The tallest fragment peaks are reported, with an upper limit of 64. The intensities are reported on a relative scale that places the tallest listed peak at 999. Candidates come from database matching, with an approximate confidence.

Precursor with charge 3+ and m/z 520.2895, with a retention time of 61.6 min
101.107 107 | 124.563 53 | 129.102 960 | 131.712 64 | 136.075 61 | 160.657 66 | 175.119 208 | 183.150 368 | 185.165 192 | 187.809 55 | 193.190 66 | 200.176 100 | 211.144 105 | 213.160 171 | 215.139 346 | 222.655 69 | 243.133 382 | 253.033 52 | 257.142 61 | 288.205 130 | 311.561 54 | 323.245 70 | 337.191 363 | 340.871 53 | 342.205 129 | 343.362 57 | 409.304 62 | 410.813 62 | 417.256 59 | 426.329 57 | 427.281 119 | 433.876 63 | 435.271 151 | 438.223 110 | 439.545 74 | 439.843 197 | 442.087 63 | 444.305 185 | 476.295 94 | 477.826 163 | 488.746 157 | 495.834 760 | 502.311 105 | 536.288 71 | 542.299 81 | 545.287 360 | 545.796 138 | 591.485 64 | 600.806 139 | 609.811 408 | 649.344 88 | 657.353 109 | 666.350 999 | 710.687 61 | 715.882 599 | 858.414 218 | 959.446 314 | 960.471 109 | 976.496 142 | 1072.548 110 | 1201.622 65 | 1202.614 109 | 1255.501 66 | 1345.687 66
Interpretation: KVLELTSDNDRLR
Chance of being right: 99%
Other contenders: none in contention
Calculated mass: 1557.8475 Da
Mass error: -0.5 ppm
Intensity explained: 58%
Bonds covered: 10 of 12
Protein match: CCAAT/enhancer-binding protein alpha (CEBPA, P49715)
Residues: 313-325
Precursor neutral mass: 1557.847 Da
Annotation:
101.107 107 a1 | 124.563 53 ? | 129.102 960 ? | 131.712 64 ? | 136.075 61 ? | 160.657 66 ? | 175.119 208 y1 | 183.150 368 ? | 185.165 192 internal VL-CO | 187.809 55 ? | 193.190 66 ? | 200.176 100 a2 | 211.144 105 b2-NH3 | 213.160 171 internal VL | 215.139 346 internal LT | 222.655 69 y3 2+ | 243.133 382 internal LE | 253.033 52 ? | 257.142 61 ? | 288.205 130 y2 | 311.561 54 ? | 323.245 70 b3-H2O | 337.191 363 y5 2+ | 340.871 53 ? | 342.205 129 internal VLE | 343.362 57 ? | 409.304 62 ? | 410.813 62 ? | 417.256 59 ? | 426.329 57 ? | 427.281 119 y3-NH3 | 433.876 63 ? | 435.271 151 ? | 438.223 110 y7 2+ | 439.545 74 ? | 439.843 197 ? | 442.087 63 ? | 444.305 185 y3 | 476.295 94 ? | 477.826 163 ? | 488.746 157 y8 2+ | 495.834 760 ? | 502.311 105 ? | 536.288 71 y9-H2O 2+ | 542.299 81 y4-NH3 | 545.287 360 y9 2+ | 545.796 138 ? | 591.485 64 ? | 600.806 139 y10-H2O 2+ | 609.811 408 y10 2+ | 649.344 88 ? | 657.353 109 y11-H2O 2+ | 666.350 999 y11 2+ | 710.687 61 ? | 715.882 599 y12 2+ | 858.414 218 y7-NH3 | 959.446 314 y8-NH3 | 960.471 109 ? | 976.496 142 y8 | 1072.548 110 y9-NH3 | 1201.622 65 ? | 1202.614 109 ? | 1255.501 66 ? | 1345.687 66 ?

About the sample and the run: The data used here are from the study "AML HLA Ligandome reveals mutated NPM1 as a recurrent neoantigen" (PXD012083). In terms of species, the sample is from Homo sapiens. Conditions of this sample: material: peripheral blood mononuclear cells; clinical group: acute myeloid leukemia; extract: HLA-bound peptides (immunoprecipitation). The peptides went into the measurement without being digested by a protease. These are HCD spectra.